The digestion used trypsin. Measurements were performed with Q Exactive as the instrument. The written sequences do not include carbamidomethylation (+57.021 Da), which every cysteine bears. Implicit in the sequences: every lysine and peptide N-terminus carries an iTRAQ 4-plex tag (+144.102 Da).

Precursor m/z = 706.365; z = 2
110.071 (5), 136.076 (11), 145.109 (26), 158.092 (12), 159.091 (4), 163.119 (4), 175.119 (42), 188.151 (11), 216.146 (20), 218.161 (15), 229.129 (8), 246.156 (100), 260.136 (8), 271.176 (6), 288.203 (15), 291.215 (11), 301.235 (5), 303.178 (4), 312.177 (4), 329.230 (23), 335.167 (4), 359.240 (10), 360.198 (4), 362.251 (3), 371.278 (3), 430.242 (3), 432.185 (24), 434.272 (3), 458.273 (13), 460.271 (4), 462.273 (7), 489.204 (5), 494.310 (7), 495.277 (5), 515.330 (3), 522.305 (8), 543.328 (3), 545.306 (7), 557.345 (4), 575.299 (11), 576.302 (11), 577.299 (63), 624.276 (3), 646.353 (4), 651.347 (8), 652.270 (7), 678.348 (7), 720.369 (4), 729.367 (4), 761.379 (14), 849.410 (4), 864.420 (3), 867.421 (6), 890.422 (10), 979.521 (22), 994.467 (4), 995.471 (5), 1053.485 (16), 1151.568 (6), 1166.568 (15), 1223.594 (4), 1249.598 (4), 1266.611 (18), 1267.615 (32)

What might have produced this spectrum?
TLYESELADAR
Conf.: 99%

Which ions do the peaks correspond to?
175.119	y1
545.306	y5
761.379	y7
890.422	y8
1053.485	y9
246.156	b1
359.240	b2
522.305	b3
651.347	b4
867.421	b6
1166.568	b9
158.092	y1-NH3
229.129	y2-NH3
720.369	b5-H2O
849.410	b6-H2O
218.161	a1
494.310	a3
136.076	immonium Y
145.109	whole tag